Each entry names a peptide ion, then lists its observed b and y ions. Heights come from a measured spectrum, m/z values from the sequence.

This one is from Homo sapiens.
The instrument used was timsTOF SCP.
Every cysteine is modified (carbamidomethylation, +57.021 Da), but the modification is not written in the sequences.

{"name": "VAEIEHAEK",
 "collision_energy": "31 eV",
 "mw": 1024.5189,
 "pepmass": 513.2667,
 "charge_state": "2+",
 "mz": [855.421,926.458,484.251,613.294,726.378,347.193,276.155,413.239,879.421,300.155,679.341],
 "y": [100.0,62.0,59.3,52.7,50.7,43.3,41.3,37.3,30.0,28.0,18.0],
 "ann": ["y7+","y8+","y4+","y5+","y6+","y3+","y2+","b4+","b8+","b3+","b6+"]}

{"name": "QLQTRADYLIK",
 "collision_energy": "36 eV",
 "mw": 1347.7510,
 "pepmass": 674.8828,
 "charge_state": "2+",
 "mz": [536.344,260.197,813.421,373.281,1089.569,1202.653,979.557,1107.616,976.485],
 "y": [100.0,92.4,67.2,53.8,45.4,44.5,38.6,27.7,21.0],
 "ann": ["y4+","y2+","b7+","y3+","b9+","b10+","y8+","y9+","b8+"]}

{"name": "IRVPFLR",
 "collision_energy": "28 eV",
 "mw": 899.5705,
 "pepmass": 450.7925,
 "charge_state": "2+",
 "mz": [288.203,726.466,532.324,270.192,369.261,613.382,435.271,631.393],
 "y": [100.0,46.4,38.4,37.1,31.7,30.3,29.5,23.2],
 "ann": ["y2+","b6+","y4+","b2+","b3+","b5+","y3+","y5+"]}

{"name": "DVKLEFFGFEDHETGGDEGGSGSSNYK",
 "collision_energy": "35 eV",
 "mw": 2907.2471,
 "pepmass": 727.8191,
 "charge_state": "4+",
 "mz": [310.176,293.166,371.672,799.358,1327.620,424.219,343.198,1083.966,742.337,1026.945,847.888,986.893,1055.455,732.393,962.423,598.283,655.305,511.251,468.745,585.324,904.910,1015.404,456.282,856.380,791.324],
 "y": [100.0,87.0,74.0,71.2,71.2,69.9,67.8,65.8,63.0,63.0,60.9,56.2,56.2,51.4,50.7,50.0,50.0,49.3,45.9,45.2,45.2,39.7,38.4,34.3,6.2],
 "ann": ["y2+","b5++","y7++","y8+","b11+","y3+","b3+","b20++","y7+","b18++","b14++","y19++","b19++","b6+","b17++","y5+","y6+","y4+","b8++","b5+","b16++","y20++","b4+","y9+","y16++"]}

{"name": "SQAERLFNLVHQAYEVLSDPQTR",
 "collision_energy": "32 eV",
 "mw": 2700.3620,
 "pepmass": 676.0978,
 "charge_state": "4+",
 "mz": [893.947,829.426,747.894,404.225,276.167,712.376,572.279,530.283,943.481,501.278,1295.686,616.305,816.421,915.489,1000.023,604.301,703.337],
 "y": [100.0,79.2,65.5,54.8,53.0,47.6,47.0,40.5,39.9,37.5,37.5,36.9,35.7,24.4,17.9,13.7,5.4],
 "ann": ["b15++","b14++","b13++","y3+","y2+","b12++","b5+","b9++","b16++","y4+","b11+","y5+","y7+","y8+","b17++","y10++","y6+"]}

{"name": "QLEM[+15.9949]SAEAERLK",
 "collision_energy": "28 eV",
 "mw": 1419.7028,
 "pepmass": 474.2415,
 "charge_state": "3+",
 "mz": [452.248,373.214,408.732,590.287,646.829,371.193,416.298,616.378,525.766,545.341,816.457,903.489,805.340,745.420,518.228,605.260,1050.525],
 "y": [100.0,85.3,81.2,77.8,69.8,61.8,58.4,55.0,53.0,50.3,47.0,45.6,45.0,38.3,35.6,13.4,6.7],
 "ann": ["y8++","y6++","y7++","y10++","y11++","b3+","y3+","y5+","y9++","y4+","y7+","y8+","b7+","y6+","b4+","b5+","y9+"]}

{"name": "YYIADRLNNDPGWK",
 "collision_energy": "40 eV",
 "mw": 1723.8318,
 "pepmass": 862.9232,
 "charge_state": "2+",
 "mz": [487.266,333.192,830.379,327.134,1335.633,1123.553,1238.580,716.336],
 "y": [100.0,46.5,39.5,37.0,36.5,34.5,27.5,24.5],
 "ann": ["y4+","y2+","y7+","b2+","b11+","b9+","b10+","y6+"]}